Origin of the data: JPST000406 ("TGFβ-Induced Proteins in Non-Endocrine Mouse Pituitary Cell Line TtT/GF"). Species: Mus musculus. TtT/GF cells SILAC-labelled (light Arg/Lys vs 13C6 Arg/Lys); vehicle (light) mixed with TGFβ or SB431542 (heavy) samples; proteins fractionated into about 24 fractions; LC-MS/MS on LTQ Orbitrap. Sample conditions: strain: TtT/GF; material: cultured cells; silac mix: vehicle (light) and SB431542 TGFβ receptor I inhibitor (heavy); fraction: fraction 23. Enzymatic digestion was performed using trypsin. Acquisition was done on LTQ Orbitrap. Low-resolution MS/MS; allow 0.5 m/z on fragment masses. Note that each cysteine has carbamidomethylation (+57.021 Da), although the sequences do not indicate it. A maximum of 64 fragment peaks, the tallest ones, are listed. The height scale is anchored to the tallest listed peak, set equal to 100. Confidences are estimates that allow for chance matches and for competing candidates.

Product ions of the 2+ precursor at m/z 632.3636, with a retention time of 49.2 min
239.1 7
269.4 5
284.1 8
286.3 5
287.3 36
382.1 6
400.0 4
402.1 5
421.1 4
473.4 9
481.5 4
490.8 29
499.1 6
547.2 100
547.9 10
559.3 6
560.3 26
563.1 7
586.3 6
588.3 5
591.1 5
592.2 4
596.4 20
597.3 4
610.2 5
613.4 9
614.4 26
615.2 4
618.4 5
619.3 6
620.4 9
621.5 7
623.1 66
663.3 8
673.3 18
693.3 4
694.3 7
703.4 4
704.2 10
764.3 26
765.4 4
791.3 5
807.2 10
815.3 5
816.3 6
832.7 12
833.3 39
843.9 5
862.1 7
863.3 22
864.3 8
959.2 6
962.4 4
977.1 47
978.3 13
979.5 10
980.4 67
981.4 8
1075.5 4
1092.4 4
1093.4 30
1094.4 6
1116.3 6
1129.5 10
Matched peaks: y2 +K(+6.02)K(+6.02) 287.3, y3 +D 402.1, y4 +A 473.4, y5 +S 560.3, y6 +L 673.3, y7 +C 833.3, y8 +F 980.4, y8 2+ 490.8, y9 +I 1093.4, y9 2+ 547.2, b3 +AVI 284.1, b5 +FC 591.1, b6 +L 704.2, b7 +S 791.3, b9 +AD 977.1, y7-H2O 815.3, y7-NH3 816.3, y8-H2O 962.4, y9-H2O 1075.5, p-H2O 2+ 623.1, b9 isotope 978.3, y8 isotope 981.4
Matches: {"AVIFCLSADK(+6.02)K(+6.02)": "99%"}
Elemental formula: C44[13C]12H94N14O16S | Monoisotopic mass: 1262.7096 Da | Bond coverage: 8 of 10 | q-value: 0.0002 | Order not fixed by the main ion series: A1-V2